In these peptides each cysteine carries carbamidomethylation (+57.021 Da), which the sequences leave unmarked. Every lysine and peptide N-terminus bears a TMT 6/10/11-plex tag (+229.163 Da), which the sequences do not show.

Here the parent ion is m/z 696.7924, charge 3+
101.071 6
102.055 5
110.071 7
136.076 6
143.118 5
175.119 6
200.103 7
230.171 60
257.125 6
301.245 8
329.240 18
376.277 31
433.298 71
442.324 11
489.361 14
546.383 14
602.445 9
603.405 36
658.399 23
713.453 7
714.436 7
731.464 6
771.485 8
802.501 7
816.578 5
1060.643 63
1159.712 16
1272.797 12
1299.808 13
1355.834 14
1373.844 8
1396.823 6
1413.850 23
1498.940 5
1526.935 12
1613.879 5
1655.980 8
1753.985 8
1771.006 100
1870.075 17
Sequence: AKLSSDVLTLLIK
Estimated confidence: firm, 99%
PTMs: only the fixed ones; Formula: C88[13C]12H177N18[15N]3O25; Calculated mass: 2087.3538 Da; Mass error: +0.7 ppm; Explained intensity: 35%; Backbone bonds with an ion: 7 of 12; Observed mass: 2087.355 Da
Peak assignments:
101.071 6 ?
102.055 5 ?
110.071 7 ?
136.076 6 ?
143.118 5 ?
175.119 6 ?
200.103 7 ?
230.171 60 cleaved tag
257.125 6 ?
301.245 8 ?
329.240 18 ?
376.277 31 y(1)+
433.298 71 ?
442.324 11 ?
489.361 14 y(2)+
546.383 14 ?
602.445 9 y(3)+
603.405 36 ?
658.399 23 ?
713.453 7 ?
714.436 7 ?
731.464 6 ?
771.485 8 ?
802.501 7 ?
816.578 5 y(5)+
1060.643 63 b(6)+
1159.712 16 b(7)+
1272.797 12 b(8)+
1299.808 13 y(10)-H2O+
1355.834 14 b(9)-H2O+
1373.844 8 b(9)+
1396.823 6 ?
1413.850 23 ?
1498.940 5 ?
1526.935 12 ?
1613.879 5 ?
1655.980 8 ?
1753.985 8 ?
1771.006 100 ?
1870.075 17 ?

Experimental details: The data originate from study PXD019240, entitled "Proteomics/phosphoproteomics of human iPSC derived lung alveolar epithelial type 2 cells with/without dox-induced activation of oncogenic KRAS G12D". Organism: Homo sapiens. Conditions of this sample: strain: iPSC line with NKX2-1 GFP and SFTPC tdTomato reporters; material: iPSC-derived alveolar epithelial type 2 cells; genotype: doxycycline-inducible KRAS G12D in AAVS1; extract: whole proteome; tmt mix: doxycycline vs vehicle. Digest: trypsin. MS/MS acquired on Q Exactive HF-X. Where isotope peaks gave a fragment's charge, it was converted to its singly charged m/z.